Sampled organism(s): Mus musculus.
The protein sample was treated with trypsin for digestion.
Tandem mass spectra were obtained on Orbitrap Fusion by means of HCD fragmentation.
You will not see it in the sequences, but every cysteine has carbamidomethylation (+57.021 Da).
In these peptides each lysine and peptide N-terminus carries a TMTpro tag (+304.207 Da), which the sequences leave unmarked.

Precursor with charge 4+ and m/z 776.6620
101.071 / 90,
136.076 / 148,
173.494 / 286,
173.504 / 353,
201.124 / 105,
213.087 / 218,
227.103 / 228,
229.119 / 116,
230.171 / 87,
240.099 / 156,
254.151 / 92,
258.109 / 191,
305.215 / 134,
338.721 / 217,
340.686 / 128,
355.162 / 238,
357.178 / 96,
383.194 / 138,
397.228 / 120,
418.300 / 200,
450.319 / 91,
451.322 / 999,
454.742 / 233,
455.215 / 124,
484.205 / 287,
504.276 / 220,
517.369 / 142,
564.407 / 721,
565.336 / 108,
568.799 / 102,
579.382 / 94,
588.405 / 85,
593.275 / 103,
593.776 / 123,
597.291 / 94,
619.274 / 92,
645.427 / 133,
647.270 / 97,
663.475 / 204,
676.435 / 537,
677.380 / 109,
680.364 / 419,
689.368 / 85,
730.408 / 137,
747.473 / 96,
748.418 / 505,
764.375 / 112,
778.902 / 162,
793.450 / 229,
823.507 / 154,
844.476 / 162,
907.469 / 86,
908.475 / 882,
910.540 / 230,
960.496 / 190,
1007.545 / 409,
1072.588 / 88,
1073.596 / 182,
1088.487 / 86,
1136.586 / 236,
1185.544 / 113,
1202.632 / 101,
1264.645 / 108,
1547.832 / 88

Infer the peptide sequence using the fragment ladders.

The precursor, m/z 776.6620 with charge state 4+, has neutral mass 3102.619 Da.

The y ions, taken from the C-terminus, build up from water plus a proton (19.018):
y1 451.322: +432.304 = K(+304.21)
y2 564.407: +113.085 = L/I
y3 663.475: +99.068 = V
y4 823.507: +160.032 = C(+57.02)
y5 910.540: +87.033 = S
y6 1073.596: +163.056 = Y
Between the last y ion and the whole peptide (MH+): 2030.03 = a stretch that the mass alone does not identify

Start at 1.007 (a proton) and follow the b series from the N-terminus:
b1 418.300: +417.293 = L/I with the terminal +304.21
b2 565.336: +147.036 = M(+15.99)
b3 680.364: +115.028 = D
b4 793.450: +113.086 = L/I
b5 908.475: +115.025 = D
b6 1007.545: +99.070 = V
b7 1136.586: +129.041 = E
b8 1264.645: +128.059 = Q
b 1547.832: +283.187 = a stretch that the mass alone does not identify

b 1547.832 plus y 1073.596 differs from the neutral mass plus two protons by 483.21 = a stretch that the mass alone does not identify

So far the sequence reads LM[Oxidation]DLDVEQ{283.187}{483.21}YSCVLK, with masses in place of the unread parts. Each L may be isoleucine.

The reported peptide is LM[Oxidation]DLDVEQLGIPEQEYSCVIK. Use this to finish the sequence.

283.187 = LGI (calculated 283.190)
483.21 = PEQE (calculated 483.197)
Peptide mass: 3102.611 Da (calculated).

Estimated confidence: high
Identified fragments:
ion	m/z
imm(Q)	101.071
imm(Y)	136.076
int DL-CO	201.124
int PE	227.103
int DL	229.119
int EQ-H2O	240.099
int EQ	258.109
cleaved tag	305.215
int PEQ	355.162
int VEQ	357.178
b1	418.300
y1	451.322
int PEQE	484.205
y2	564.407
b2	565.336
int PEQEY	647.270
y3	663.475
b3	680.364
y10++	778.902
b4	793.450
y4	823.507
b5-CH4SO	844.476
b5	908.475
y5	910.540
b6	1007.545
b7-CH4SO	1072.588
y6	1073.596
b7	1136.586
b8	1264.645
b11	1547.832